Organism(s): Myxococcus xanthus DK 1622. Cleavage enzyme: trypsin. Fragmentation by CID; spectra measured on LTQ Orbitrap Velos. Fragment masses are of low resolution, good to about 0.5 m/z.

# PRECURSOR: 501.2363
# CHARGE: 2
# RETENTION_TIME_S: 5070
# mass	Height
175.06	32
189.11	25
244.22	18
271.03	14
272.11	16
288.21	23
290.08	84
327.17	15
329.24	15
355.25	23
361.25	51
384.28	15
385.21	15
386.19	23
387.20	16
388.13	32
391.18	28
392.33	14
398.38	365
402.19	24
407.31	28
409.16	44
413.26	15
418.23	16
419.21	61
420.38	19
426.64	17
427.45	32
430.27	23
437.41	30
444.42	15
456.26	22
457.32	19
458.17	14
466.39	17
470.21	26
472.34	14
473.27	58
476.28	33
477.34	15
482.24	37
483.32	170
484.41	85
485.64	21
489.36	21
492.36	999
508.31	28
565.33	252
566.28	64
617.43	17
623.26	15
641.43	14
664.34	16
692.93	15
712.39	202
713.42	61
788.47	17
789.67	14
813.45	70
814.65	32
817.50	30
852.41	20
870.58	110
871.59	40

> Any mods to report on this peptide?
No reportable modification.

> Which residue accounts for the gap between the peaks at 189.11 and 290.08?
Peak-to-peak difference 100.97; matches threonine (T), residue mass 101.05.

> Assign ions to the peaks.
175.06: y1; 361.25: y2; 508.31: y3; 565.33: y4; 712.39: y5; 813.45: y6; 407.31: y6^2+; 870.58: y7; 189.11: b2; 290.08: b3; 398.38: y6-18^2+; 419.21: b4-18; 476.28: b5-18; 492.36: prec-18^2+; 420.38: b4-18 M+1; 566.28: y4 M+1; 713.42: y5 M+1; 871.59: y7 M+1

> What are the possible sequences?
MGTFGFWR
Posterior probability: 99%

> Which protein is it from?
NADH dehydrogenase I, M subunit (MXAN_1081, Q1DDD2), residues 286 to 293.

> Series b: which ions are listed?
b2 and b3.

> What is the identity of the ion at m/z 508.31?
At m/z 508.31: y3, corresponding to the last 3 residues (FWR), charge 1+.